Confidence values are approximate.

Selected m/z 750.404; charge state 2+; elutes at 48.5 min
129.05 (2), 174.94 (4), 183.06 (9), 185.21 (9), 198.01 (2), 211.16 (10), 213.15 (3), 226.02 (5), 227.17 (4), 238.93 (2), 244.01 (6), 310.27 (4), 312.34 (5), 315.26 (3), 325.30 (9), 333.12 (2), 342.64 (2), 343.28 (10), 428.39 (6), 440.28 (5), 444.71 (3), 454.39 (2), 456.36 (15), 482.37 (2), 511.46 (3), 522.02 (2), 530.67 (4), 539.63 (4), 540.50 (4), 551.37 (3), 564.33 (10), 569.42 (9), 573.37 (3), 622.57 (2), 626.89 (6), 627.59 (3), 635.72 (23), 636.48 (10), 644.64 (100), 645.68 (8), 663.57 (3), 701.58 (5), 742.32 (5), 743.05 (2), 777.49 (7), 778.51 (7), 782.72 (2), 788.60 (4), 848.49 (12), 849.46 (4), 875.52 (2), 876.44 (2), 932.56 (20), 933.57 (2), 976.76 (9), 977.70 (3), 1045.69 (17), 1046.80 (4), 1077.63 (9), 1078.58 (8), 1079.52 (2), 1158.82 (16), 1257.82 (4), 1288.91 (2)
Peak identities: 185.21 (a2), 213.15 (b2), 310.27 (b3), 315.26 (y3-H2O), 564.33 (y5), 644.64 (y12 2+), 663.57 (y6), 777.49 (y7), 848.49 (y8), 849.46 (y8 iso1), 976.76 (y9), 977.70 (y9 iso1), 1077.63 (y10)
Matches:
- IVPLTQANVC(+57.02)ASAR | secure
Formula: C63H110N20O20S
Theoretical neutral mass: 1498.7926 Da
Intensity explained: 38%
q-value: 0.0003
Neutral mass: 1498.793 Da

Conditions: Species: Methylorubrum extorquens PA1. Recorded for this sample: strain: PA1; material: bacterial cells. Protease: trypsin. Spectra from Orbitrap Fusion, fragmentation method HCD. Fragments were measured at unit resolution, so match them within 0.5 m/z.